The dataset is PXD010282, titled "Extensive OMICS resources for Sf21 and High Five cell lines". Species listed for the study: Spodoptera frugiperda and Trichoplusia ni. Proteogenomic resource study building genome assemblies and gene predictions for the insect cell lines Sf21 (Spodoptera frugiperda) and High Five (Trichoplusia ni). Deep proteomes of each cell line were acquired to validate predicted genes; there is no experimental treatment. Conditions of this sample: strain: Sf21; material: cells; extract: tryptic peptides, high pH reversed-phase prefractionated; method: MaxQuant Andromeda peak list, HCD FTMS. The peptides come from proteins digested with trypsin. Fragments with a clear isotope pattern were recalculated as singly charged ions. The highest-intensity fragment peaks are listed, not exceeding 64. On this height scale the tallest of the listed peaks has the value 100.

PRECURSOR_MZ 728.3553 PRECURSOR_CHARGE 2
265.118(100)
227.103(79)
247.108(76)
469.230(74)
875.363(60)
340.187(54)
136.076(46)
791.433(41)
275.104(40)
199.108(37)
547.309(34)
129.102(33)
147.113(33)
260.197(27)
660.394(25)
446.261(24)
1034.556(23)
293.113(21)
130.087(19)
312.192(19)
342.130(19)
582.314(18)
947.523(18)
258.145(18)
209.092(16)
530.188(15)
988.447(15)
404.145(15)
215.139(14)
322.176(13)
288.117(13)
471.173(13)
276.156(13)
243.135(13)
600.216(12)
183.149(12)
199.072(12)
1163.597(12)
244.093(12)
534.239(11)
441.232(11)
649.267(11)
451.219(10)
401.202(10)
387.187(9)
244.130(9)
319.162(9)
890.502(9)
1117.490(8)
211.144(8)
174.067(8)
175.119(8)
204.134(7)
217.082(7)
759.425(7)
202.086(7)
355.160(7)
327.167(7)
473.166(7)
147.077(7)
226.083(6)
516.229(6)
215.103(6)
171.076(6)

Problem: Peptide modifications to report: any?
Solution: Nope.

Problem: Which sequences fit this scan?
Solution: EYESGVMLTGELK
Confidence: near certain, 99%

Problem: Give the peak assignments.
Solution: 147.11 y1 +K, 260.20 y2 +L, 446.26 y4 +GE, 547.31 y5 +T, 660.39 y6 +L, 791.43 y7 +M, 890.50 y8 +V, 947.52 y9 +G, 1034.56 y10 +S, 1163.60 y11 +E, 293.11 b2 +EY, 129.10 y1-H2O, 130.09 y1-NH3, 275.10 b2-H2O, 404.15 b3-H2O, 265.12 a2, 244.13 internal SGV, 288.12 internal TGE, 401.20 internal LTGE, 136.08 immonium Y

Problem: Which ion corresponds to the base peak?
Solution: m/z 265.118 is labelled a2, which refers to the first 2 residues (EY), charge 1+, minus CO.

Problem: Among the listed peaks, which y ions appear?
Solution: y1, y2, y4, y5, y6, y7, y8, y9, y10 and y11.